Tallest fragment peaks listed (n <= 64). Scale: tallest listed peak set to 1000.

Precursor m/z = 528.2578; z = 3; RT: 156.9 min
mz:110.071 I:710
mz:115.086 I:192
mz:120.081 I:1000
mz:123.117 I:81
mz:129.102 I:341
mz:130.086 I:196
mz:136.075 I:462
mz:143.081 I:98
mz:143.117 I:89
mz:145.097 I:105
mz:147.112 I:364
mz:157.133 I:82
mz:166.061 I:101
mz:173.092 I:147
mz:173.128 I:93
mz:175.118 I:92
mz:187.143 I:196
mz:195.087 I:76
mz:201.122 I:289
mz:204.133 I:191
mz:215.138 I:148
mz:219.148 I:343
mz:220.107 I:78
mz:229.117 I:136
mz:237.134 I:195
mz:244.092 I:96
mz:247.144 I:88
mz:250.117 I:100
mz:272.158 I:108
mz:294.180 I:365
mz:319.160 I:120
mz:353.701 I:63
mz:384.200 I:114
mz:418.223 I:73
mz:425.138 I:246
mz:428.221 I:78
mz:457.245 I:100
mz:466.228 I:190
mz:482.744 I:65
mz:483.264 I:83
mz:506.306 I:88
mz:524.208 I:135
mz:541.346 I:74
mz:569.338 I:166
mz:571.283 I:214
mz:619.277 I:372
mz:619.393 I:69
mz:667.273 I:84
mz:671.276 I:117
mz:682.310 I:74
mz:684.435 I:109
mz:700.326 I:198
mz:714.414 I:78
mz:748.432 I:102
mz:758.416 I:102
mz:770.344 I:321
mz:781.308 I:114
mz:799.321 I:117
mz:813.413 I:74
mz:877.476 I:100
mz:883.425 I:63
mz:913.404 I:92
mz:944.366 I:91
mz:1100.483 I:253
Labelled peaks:
ion	m/z
y1	147.112
y2	294.180
y3	457.245
y4	571.283
y5	700.326
y6	813.413
y9	1100.483
y10(2+)	619.277
b2	247.144
b4	483.264
b7	770.344
b8	883.425
y1-H2O	129.102
y1-NH3	130.086
y5-H2O	682.310
b6-H2O(2+)	319.160
a2	219.148
HG internal	195.087
DL-CO internal	201.122
DL internal	229.117
VH internal	237.134
EN internal	244.092
FVH internal	384.200
HGDD internal	425.138
immonium H	110.071
immonium F	120.081
immonium Y	136.075
Leading candidate: VFVHGDDLENYFK [99%]
Modified residues: none
Molecular formula: C74H103N17O22
Monoisotopic mass: 1581.7464 Da
Mass error: +3.3 ppm
Backbone bonds with an ion: 9 of 12
Protein: Cellular retinaldehyde-binding protein b (rlbp1b, Q6P027)
Location: 266-278

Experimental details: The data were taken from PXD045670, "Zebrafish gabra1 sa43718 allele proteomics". Taxonomy: Danio rerio. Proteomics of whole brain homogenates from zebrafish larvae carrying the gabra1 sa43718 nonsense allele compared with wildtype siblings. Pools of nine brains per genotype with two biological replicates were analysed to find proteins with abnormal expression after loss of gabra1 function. Recorded for this sample: material: whole brain homogenate. Enzyme used for proteolysis: trypsin. The instrument used was Q Exactive.